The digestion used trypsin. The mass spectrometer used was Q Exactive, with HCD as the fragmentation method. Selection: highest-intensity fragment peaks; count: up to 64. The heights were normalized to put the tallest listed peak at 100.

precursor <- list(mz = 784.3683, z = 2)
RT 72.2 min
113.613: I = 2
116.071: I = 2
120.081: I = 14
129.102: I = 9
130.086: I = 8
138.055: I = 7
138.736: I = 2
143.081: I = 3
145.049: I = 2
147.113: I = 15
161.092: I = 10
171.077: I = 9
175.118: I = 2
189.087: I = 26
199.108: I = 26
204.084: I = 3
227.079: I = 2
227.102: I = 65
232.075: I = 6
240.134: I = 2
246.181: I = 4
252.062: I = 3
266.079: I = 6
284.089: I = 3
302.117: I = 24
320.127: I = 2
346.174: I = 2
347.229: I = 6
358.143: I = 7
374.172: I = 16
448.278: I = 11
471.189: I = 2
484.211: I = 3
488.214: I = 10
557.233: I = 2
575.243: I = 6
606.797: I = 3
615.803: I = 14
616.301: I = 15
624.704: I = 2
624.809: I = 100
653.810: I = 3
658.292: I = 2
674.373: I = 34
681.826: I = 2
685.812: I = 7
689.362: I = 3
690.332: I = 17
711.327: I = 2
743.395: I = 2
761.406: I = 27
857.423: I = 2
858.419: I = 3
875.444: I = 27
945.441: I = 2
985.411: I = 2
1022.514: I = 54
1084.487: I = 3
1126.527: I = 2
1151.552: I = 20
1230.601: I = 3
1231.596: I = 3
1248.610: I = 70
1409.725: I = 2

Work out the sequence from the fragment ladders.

The precursor is at m/z 784.3683, its charge is 2+, and its neutral mass is 1566.722 Da.

y series, reading in from the C-terminus, initial value water plus a proton (19.018):
y1 147.113: +128.095 = K
y2 246.181: +99.068 = V
y3 347.229: +101.048 = T
y4 448.278: +101.049 = T
y6 674.373: +226.095 = a gap that may be E + P (this step gives no order)
y7 761.406: +87.033 = S
y8 875.444: +114.038 = N
y9 1022.514: +147.070 = F
y10 1151.552: +129.038 = E
y11 1248.610: +97.058 = P
Going from the last y ion to the whole peptide (MH+): 319.12 = a gap, not read here

Reading the b ions from the N-terminus, with a proton (1.007) as the start:
b2 189.087: +188.080 = a gap that may be G + M, or S + T (this step gives no order)
b3 320.127: +131.040 = M

Together the steps give {188.080}MPEFNS{226.095}TTVK, with each open stretch written as its mass.

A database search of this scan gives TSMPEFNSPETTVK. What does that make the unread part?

188.080 = TS (calculated 188.080)
226.095 = PE (calculated 226.095)
Whole peptide: calculated 1566.724 Da, measured 1566.722.

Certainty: high
Peak identities:
imm. F: 120.081
y1-H2O: 129.102
y1-NH3: 130.086
y1: 147.113
a2: 161.092
b2-H2O: 171.077
b2: 189.087
internal PE-CO: 199.108
internal PE: 227.102
y2: 246.181
b3-H2O: 302.117
b3: 320.127
y3: 347.229
internal MPE: 358.143
internal PEF: 374.172
y4: 448.278
internal PEFN: 488.214
internal PEFNS: 575.243
y11-H2O++: 615.803
y11-NH3++: 616.301
y11++: 624.809
y6: 674.373
y12++: 690.332
y7-H2O: 743.395
y7: 761.406
y8-NH3: 858.419
y8: 875.444
y9: 1022.514
y10: 1151.552
y11-H2O: 1230.601
y11-H2O isotope: 1231.596
y11: 1248.610